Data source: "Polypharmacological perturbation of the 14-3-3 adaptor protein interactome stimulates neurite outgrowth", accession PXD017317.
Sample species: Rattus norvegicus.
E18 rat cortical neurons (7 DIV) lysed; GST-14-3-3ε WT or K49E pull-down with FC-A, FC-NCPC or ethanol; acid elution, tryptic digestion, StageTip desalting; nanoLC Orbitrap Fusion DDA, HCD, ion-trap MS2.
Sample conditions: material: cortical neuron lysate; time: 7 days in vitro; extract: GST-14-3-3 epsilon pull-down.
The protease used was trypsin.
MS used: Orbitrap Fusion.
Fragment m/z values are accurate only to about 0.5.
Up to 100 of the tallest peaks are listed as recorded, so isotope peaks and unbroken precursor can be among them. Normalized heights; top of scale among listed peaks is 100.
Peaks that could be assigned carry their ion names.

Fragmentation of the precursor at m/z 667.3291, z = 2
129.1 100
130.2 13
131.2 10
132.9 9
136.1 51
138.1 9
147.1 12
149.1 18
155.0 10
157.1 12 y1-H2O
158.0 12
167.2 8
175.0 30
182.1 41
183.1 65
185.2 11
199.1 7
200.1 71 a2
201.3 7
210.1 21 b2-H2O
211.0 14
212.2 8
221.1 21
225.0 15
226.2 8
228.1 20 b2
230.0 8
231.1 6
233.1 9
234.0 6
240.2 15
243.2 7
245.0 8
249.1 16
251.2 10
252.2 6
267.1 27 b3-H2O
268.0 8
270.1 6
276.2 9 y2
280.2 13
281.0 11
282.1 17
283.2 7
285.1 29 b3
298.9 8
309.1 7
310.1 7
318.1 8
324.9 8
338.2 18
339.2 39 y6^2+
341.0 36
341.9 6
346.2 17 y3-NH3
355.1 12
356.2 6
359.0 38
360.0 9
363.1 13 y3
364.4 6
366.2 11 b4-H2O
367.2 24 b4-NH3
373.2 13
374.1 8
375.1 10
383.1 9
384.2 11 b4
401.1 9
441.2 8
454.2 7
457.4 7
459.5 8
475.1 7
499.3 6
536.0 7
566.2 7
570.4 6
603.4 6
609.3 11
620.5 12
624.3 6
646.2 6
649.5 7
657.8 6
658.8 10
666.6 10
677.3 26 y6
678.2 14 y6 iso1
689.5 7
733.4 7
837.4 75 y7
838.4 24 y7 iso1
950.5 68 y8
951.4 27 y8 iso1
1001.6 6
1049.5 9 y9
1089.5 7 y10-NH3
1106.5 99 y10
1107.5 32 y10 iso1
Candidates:
- QVGVIC(+57.02)GQESTR 0.99
Mods: carbamidomethylation on C6 | Chemical formula: C53H92N18O20S | Calculated mass: 1332.6456 Da | Precursor mass error: -1.5 ppm | Share of listed intensity explained: 41% | Protein match: TGF-beta activated kinase 1/MAP3K7 binding protein 1 (Tab1, A0A0U1RRU5) | Location: 281-292 | Neutral mass: 1332.644 Da